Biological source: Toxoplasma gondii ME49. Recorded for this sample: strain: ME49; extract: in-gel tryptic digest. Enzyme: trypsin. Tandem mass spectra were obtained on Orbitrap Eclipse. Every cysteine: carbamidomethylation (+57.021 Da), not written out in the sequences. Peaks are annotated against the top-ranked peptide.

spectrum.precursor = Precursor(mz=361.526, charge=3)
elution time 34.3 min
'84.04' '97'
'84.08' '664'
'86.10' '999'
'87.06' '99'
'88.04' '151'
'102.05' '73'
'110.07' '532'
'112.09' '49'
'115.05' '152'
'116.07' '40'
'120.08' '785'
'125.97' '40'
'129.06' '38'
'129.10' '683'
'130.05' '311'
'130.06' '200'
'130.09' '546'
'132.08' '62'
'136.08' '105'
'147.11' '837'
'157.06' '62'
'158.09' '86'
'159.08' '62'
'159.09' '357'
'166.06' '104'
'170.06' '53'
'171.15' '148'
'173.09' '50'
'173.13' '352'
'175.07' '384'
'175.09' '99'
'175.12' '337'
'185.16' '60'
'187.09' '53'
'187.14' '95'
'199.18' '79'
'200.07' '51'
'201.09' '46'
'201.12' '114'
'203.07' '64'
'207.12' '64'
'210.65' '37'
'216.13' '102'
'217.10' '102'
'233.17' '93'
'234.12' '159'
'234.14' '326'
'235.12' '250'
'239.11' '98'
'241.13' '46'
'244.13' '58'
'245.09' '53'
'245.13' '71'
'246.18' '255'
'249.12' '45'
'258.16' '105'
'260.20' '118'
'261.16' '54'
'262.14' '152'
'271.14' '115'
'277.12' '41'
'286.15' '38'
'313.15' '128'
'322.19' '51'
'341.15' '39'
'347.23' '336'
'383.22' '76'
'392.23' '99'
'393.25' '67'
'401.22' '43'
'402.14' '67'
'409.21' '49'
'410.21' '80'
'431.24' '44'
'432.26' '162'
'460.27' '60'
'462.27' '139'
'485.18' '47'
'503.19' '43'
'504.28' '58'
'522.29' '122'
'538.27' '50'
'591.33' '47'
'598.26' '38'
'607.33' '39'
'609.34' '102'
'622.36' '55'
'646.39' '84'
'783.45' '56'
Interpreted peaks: K-17 immonium at 84.08, L/I immonium at 86.10, a1 at 88.04, H immonium at 110.07, y1-18 at 129.10, y1-17 at 130.09, y1 at 147.11, W immonium at 159.09, a2 at 175.07, b2 at 203.07, y2 at 246.18, y6-18^2 at 383.22, y6^2 at 392.23, int(TLW) at 401.22, y3 at 432.26, int(HTLW) at 538.27, y5 at 646.39, y6 at 783.45
Assignment: DSPHTLWVK (99%)
Modified residues: none | Chemical formula: C50H75N13O14 | Theoretical neutral mass: 1081.5556 Da | Cleavages seen: 6 of 8 | Protein match: Coatomer protein complex, subunit alpha, putative (TGME49_240650, A0A125YGM1) | Residues: 990-998 | Neutral mass: 1081.556 Da